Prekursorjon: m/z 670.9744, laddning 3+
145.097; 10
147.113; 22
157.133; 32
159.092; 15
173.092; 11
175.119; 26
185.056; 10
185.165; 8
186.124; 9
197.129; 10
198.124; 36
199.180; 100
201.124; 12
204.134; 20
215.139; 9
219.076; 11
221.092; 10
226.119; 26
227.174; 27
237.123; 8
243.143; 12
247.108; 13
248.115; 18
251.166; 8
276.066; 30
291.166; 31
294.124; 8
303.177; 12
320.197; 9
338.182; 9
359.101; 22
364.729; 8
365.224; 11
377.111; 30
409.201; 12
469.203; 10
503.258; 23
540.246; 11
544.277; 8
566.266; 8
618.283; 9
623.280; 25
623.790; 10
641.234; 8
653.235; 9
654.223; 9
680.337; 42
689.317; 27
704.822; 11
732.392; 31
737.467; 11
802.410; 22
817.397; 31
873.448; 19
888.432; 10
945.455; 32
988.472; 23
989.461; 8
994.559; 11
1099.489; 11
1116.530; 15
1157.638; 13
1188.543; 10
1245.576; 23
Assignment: IIC(cam)DTYGGWGAHGGGAFSGK [99%]
Modifications: carbamidomethylation on C3; Molecular formula: C89H127N25O27S; Error: -2.0 ppm; Cleavages seen: 12 of 19; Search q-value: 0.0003; From protein: S-adenosylmethionine synthase (MAT, Q9GN14); Precursor neutral mass: 2009.901 Da
Assignments:
147.11 → y1
204.13 → y2
291.17 → y3
680.34 → y8
817.40 → y9
409.20 → y9^2+
888.43 → y10
945.46 → y11
566.27 → y12^2+
1188.54 → y13
1245.58 → y14
704.82 → y15^2+
227.17 → b2
186.12 → y2-18
199.18 → a2
359.10 → internal C(cam)DT-18
377.11 → internal C(cam)DT
159.09 → immonium W

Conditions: Organism(s): Plasmodium falciparum D10. Saponin-isolated asynchronous erythrocytic parasites lysed; anti-HA immunoprecipitation with protein A/G magnetic beads; eluate briefly run into SDS-PAGE, in-gel trypsin digestion, C18 ZipTip desalting; LC-MS/MS on Q Exactive HF with HCD. The sample: strain: D10; material: asexual erythrocytic stage parasites (saponin-isolated); treatment: anti-HA immunoprecipitation; medium: RPMI1640-albumax in human erythrocytes; time: asynchronous culture; extract: anti-HA immunoprecipitate, in-gel trypsin digest. Proteolysis was carried out with trypsin. Instrument used: Q Exactive HF. Fragmentation used: HCD.